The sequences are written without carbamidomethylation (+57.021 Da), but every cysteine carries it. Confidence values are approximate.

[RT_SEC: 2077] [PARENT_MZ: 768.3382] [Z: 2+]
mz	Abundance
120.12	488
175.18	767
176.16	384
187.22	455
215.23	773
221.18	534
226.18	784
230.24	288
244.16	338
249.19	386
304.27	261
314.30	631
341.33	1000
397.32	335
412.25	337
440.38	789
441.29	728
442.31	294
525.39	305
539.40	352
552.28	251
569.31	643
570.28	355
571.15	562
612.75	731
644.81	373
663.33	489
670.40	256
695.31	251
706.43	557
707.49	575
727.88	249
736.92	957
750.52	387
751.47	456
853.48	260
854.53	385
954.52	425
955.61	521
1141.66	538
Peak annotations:
mz,ion
175.18,y(1)
221.18,a(2)
249.19,b(2)
304.27,y(2)
441.29,y(3)
442.31,y(3)+i
552.28,y(4)-NH3
569.31,y(4)
706.43,y(5)
853.48,y(6)
954.52,y(7)
Putative peptide: FTM[Oxidation]GETFHQHER
Certainty: 99%
Also possible: -
Modifications: oxidation on M3
Calculated mass: 1534.6623 Da
Matched intensity: 26%
Cleavages seen: 8 of 11
Neutral mass: 1534.662 Da
Residues the ladder does not order: F1-T2, M3-E5

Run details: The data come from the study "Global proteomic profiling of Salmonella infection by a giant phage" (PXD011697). Sample details: organism: Salmonella enterica serovar Typhimurium; material: cells; medium: M9CA medium with glucose. Protease used: trypsin. Acquisition was done on Orbitrap Fusion Lumos. Low-resolution MS/MS; allow 0.5 m/z on fragment masses.